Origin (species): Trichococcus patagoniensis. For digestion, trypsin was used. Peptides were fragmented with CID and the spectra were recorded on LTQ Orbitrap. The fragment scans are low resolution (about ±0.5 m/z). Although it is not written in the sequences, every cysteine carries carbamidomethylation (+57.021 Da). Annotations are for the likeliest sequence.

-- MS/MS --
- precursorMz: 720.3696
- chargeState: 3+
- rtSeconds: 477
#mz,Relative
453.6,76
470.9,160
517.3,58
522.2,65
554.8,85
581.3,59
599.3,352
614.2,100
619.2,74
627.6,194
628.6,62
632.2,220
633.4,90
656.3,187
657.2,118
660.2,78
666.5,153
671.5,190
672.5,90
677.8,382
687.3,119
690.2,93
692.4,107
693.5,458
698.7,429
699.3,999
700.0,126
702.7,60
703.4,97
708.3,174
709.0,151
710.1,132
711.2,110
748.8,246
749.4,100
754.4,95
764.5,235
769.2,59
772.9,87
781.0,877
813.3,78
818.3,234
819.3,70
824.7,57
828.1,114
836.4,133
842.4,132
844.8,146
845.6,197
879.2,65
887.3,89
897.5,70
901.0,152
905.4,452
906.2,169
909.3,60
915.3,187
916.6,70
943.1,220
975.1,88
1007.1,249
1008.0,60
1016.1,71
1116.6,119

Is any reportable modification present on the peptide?
Modified: yes (oxidation on M1).

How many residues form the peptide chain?
The peptide has 19 residues.

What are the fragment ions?
522.2 = y(9)++; 599.3 = y(5)+; 632.2 = b(5)+; 666.5 = b(12)++; 671.5 = y(12)++ or y(18)+++; 764.5 = y(14)++; 781.0 = b(14)++; 818.3 = b(7)+; 819.3 = b(7)+ 13C; 844.8 = b(15)++; 887.3 = b(8)-H2O+; 905.4 = b(8)+; 906.2 = b(8)+ 13C; 915.3 = y(8)+; 943.1 = b(17)++; 1007.1 = b(18)++; 1116.6 = b(10)+

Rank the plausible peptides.
M[Oxidation]NRVDSVSPNKSNDKPVQK
Probability: 99%

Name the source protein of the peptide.
Translation initiation factor IF-2 (infB, A0A2T5IKA0), residues 148 to 166.

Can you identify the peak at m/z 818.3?
The peak at m/z 818.3 is assigned to b(7)+, which represents the first 7 residues (MNRVDSV), charge 1+.

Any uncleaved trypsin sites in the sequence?
The peptide has 2, after R3 and K11.